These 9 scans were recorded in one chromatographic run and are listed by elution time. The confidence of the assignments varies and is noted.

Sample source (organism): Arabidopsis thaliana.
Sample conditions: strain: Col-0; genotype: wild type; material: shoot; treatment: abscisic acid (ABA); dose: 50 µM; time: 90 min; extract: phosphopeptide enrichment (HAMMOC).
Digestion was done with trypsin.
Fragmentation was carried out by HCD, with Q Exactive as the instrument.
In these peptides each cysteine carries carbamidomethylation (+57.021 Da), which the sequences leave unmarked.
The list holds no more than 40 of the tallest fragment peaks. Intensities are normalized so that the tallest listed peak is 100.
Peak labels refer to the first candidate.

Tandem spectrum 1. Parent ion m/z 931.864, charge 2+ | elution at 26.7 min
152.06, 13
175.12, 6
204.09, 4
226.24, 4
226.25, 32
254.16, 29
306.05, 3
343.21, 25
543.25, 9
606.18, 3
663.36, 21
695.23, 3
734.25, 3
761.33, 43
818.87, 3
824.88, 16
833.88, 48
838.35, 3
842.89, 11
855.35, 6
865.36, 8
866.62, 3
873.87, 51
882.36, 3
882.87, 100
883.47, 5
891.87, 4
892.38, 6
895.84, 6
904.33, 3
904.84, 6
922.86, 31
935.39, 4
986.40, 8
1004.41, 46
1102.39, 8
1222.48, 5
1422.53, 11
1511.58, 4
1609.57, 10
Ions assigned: y1 = 175.12; b2 = 254.16; y3 = 343.21; b5 = 543.25; y7-H3PO4 = 663.36; b7 = 761.33; precursor-H3PO4^2+ = 882.87; precursor-H2O^2+ = 922.86; b9 = 935.39; b10-H3PO4 = 1004.41; b10 = 1102.39; y12-H3PO4 = 1222.48; b14-H3PO4 = 1422.53; y15-H3PO4 = 1511.58; y15 = 1609.57
Interpretation: RPSSDSMSSS[Phospho]PPGS[Phospho]PAR
Confidence in the match: moderate, 70%
Close rivals: RPSSDS[Phospho]MSSSPPGS[Phospho]PAR, very low, 20%
The doubt is over which residue is modified.
Measured neutral mass: 1861.713 Da

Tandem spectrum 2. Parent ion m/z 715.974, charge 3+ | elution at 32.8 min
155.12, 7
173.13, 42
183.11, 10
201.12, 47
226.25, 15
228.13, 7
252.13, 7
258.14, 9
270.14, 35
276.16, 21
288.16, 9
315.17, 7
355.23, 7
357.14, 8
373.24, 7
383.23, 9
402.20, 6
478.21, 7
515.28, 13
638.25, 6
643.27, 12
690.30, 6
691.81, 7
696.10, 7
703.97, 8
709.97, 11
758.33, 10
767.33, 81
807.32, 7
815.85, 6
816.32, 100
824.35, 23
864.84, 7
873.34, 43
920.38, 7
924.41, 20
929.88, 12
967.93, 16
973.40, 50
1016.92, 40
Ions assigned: a2 = 173.13; b2-H2O = 183.11; b2 = 201.12; int LN = 228.13; y2-H2O = 258.14; b3-H2O = 270.14; y2 = 276.16; b3 = 288.16; int SLN = 315.17; int PGSD = 357.14; b4-H2O = 383.23; int SSLN = 402.20; y4 = 478.21; b5 = 515.28; y10^2+ = 638.25; y6-H3PO4 = 690.30; precursor-H2O^3+ = 709.97; y14-H3PO4^2+ = 767.33; y14-H2O^2+ = 807.32; y14^2+ = 816.32; y15-H3PO4^2+ = 824.35; y15-NH3^2+ = 864.84; y15^2+ = 873.34; y8-H3PO4 = 920.38; y17-H3PO4^2+ = 924.41; y16^2+ = 929.88; y18-H3PO4^2+ = 967.93; y17^2+ = 973.40; y18^2+ = 1016.92
Interpretation: LSSLNPGSDEKTEET[Phospho]SDEK
Confidence in the match: low, 55%
Close rivals: LSSLNPGSDEKTEETS[Phospho]DEK, very low, 25%; LSSLNPGSDEKT[Phospho]EETSDEK, very low, 20%
The doubt is over which residue is modified.
Measured neutral mass: 2144.900 Da

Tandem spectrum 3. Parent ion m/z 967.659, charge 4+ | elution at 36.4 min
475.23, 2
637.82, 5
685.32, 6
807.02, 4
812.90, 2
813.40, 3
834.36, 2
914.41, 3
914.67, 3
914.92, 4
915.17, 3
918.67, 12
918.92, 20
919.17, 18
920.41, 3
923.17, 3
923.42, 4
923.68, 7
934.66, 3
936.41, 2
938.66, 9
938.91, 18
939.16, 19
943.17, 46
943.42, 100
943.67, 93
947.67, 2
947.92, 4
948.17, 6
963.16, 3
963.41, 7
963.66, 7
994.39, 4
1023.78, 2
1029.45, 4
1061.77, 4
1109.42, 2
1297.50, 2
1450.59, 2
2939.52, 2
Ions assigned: y4 = 475.23; b12^2+ = 637.82; b6 = 685.32; b16-H3PO4^2+ = 812.90; b16-H3PO4^2+ isotope = 813.40; y7 = 834.36; b26^3+ = 920.41; precursor-H3PO4^4+ = 943.17; precursor-H3PO4^4+ isotope = 943.42; precursor-H3PO4^4+ 2nd isotope = 943.67; precursor-H2O^4+ = 963.16; precursor-NH3^4+ = 963.41; precursor-NH3^4+ isotope = 963.66; y8 = 994.39; y29^3+ = 1061.77; y9 = 1109.42; y23^2+ = 1297.50; y13 = 1450.59
Interpretation: STRPQDAGPHARPPSS[Phospho]SGRS[Phospho]VEGQGVDCTEEANDR
Confidence in the match: very low, 20%
Close rivals: STRPQDAGPHARPPSS[Phospho]S[Phospho]GRSVEGQGVDCTEEANDR, very low, 20%; STRPQDAGPHARPPS[Phospho]SSGRS[Phospho]VEGQGVDCTEEANDR, very low, 20%; STRPQDAGPHARPPS[Phospho]SS[Phospho]GRSVEGQGVDCTEEANDR, very low, 20%; another sequence or form, very low, 20%
The doubt is over which residue is modified.
Measured neutral mass: 3866.607 Da

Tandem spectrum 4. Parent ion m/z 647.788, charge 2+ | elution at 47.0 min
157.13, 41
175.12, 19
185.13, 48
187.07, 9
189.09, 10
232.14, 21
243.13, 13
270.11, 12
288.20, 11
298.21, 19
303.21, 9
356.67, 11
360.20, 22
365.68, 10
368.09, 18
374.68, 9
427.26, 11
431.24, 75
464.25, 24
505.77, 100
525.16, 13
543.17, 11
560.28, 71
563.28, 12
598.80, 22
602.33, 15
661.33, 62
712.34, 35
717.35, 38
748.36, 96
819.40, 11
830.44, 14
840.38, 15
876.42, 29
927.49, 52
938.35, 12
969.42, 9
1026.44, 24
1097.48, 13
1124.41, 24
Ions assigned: y1 = 175.12; b2 = 187.07; b3-H3PO4 = 270.11; y2 = 288.20; b3 = 368.09; y8^2+ = 464.25; y9-H3PO4^2+ = 505.77; y10-H3PO4^2+ = 563.28; precursor-H3PO4^2+ = 598.80; y5 = 602.33; y6 = 717.35; y7 = 830.44; y8 = 927.49
Interpretation: ADT[Phospho]PIDANEIR
Confidence in the match: very high, 99%
Modified residues: phosphorylation on T3; Explained intensity: 32%; Bond coverage: 7 of 10; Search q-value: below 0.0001; Measured neutral mass: 1293.561 Da

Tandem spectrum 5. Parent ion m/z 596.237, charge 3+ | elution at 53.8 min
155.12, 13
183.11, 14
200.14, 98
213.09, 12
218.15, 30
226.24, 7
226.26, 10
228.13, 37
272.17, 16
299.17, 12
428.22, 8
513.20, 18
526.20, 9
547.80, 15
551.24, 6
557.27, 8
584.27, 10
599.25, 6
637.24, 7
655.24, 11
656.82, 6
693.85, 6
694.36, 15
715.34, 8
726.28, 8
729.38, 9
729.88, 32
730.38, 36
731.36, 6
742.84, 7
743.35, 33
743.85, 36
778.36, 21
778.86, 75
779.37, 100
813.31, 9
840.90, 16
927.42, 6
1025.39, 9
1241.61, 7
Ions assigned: y2 = 272.17; y4-H3PO4 = 428.22; y9^2+ = 513.20; y4 = 526.20; y5-H3PO4 = 557.27; b5 = 599.25; y5-H2O = 637.24; y5 = 655.24; y7-H3PO4 = 715.34; y6 = 726.28; y7 = 813.31; y9-H3PO4 = 927.42; y9 = 1025.39
Interpretation: FSYNSYPDSAESS[Phospho]PR
Confidence in the match: high, 85%
Close rivals: FSYNSYPDSAES[Phospho]SPR, very low, 10%
The doubt is over which residue is modified.
Modified residues: phosphorylation on S13; Explained intensity: 15%; Bond coverage: 7 of 14; Measured neutral mass: 1785.689 Da

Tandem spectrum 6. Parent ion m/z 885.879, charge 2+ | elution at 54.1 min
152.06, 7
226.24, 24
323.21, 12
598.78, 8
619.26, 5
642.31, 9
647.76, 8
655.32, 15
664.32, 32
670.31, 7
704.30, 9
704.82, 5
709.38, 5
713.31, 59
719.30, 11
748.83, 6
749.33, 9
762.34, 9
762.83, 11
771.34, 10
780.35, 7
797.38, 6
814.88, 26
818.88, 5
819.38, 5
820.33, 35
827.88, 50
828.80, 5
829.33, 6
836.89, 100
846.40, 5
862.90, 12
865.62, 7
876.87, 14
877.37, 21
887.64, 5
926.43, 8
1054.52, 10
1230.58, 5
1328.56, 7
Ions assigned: int PPK = 323.21; y6-H3PO4 = 619.26; y12-H3PO4^2+ = 664.32; b12-H3PO4^2+ = 670.31; y12-H2O^2+ = 704.30; int PPKEEK = 709.38; y12^2+ = 713.31; b12^2+ = 719.30; y13^2+ = 748.83; y13^2+ isotope = 749.33; b14-H3PO4^2+ = 771.34; b7-NH3 = 780.35; b7 = 797.38; b14^2+ = 820.33; precursor-H3PO4^2+ = 836.89; precursor-H2O^2+ = 876.87; precursor-NH3^2+ = 877.37; b8 = 926.43; b9 = 1054.52; y11-H3PO4 = 1230.58; y11 = 1328.56
Interpretation: [Gln->pyro-Glu]-QYAPPKEEKTS[Phospho]DSDL
Confidence in the match: low, 60%
Close rivals: [Gln->pyro-Glu]-QYAPPKEEKT[Phospho]SDSDL, very low, 35%
The doubt is over which residue is modified.
Measured neutral mass: 1769.743 Da

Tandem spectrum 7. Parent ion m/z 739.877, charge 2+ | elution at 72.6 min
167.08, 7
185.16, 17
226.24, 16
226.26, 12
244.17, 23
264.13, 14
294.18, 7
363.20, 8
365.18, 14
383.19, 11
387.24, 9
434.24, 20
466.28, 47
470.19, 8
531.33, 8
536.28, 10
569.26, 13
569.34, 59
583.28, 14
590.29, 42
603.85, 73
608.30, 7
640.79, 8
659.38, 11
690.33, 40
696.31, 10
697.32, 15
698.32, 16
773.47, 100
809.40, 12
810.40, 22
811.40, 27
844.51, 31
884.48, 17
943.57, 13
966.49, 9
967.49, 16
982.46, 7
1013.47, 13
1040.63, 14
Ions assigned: int PPV = 294.18; y7^2+ = 387.24; y4 = 466.28; y11^2+ = 569.34; y12-H3PO4^2+ = 603.85; b7-H3PO4 = 608.30; y6-NH3 = 659.38; y7 = 773.47; y8 = 844.51; y9 = 943.57; b10 = 1013.47; y10 = 1040.63
Interpretation: SSS[Phospho]PPVAPPLPPPR
Confidence in the match: high, 90%
Close rivals: S[Phospho]SSPPVAPPLPPPR, very low, 5%
The doubt is over which residue is modified.
Modified residues: phosphorylation on S3; Explained intensity: 47%; Bond coverage: 6 of 13; Measured neutral mass: 1477.739 Da

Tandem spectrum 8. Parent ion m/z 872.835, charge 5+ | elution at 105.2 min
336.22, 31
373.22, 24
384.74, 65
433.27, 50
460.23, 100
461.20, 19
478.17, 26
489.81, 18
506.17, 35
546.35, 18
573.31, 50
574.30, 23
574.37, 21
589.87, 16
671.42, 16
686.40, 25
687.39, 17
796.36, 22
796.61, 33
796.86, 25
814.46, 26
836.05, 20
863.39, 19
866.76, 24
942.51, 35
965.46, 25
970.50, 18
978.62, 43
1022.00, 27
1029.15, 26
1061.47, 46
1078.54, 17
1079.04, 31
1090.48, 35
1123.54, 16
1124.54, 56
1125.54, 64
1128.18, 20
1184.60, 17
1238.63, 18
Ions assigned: b6^2+ = 336.22; y3 = 373.22; b7^2+ = 384.74; b8^2+ = 433.27; b9^2+ = 489.81; b10^2+ = 546.35; b5 = 574.37; b11^2+ = 589.87; b6 = 671.42; b9 = 978.62; y27^3+ = 1061.47; y28^3+ = 1090.48; y29^3+ = 1128.18
Interpretation: LIHPLPPPILSPENS[Phospho]PEHSGDDAWMQELNIQRPPTPTR
Confidence in the match: very low, 25%
Close rivals: LIHPLPPPILS[Phospho]PENSPEHSGDDAWMQELNIQRPPTPTR, very low, 15%; LIHPLPPPILSPENSPEHSGDDAWMQELNIQRPPT[Phospho]PTR, very low, 10%; another sequence or form, low, 50%
The doubt is over which residue is modified.
Measured neutral mass: 4359.139 Da

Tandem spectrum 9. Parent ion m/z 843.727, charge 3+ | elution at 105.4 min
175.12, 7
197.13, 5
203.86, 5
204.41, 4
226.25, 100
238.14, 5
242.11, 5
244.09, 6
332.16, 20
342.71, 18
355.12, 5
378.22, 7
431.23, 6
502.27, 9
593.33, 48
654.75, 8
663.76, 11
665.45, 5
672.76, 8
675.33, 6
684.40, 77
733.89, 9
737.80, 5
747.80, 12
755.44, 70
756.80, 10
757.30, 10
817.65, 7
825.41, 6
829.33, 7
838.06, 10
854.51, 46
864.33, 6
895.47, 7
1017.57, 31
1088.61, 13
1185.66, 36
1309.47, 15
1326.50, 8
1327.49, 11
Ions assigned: y1 = 175.12; b2 = 244.09; int PAY = 332.16; y6^2+ = 342.71; y7^2+ = 378.22; int PAYV = 431.23; int PAYVA = 502.27; y11^2+ = 593.33; b11-H2O^2+ = 663.76; b11^2+ = 672.76; y6 = 684.40; b13-H2O^2+ = 747.80; y7 = 755.44; b13^2+ = 756.80; b13^2+ isotope = 757.30; b14-H2O^2+ = 829.33; y8 = 854.51; y9 = 1017.57; y10 = 1088.61; y11 = 1185.66; b11-H2O = 1326.50; b11-NH3 = 1327.49
Interpretation: QDGLFHT[Phospho]FCGTPAYVAPEVLAR
Confidence in the match: moderate, 75%
Close rivals: QDGLFHTFCGT[Phospho]PAYVAPEVLAR, very low, 15%
The doubt is over which residue is modified.
Measured neutral mass: 2528.159 Da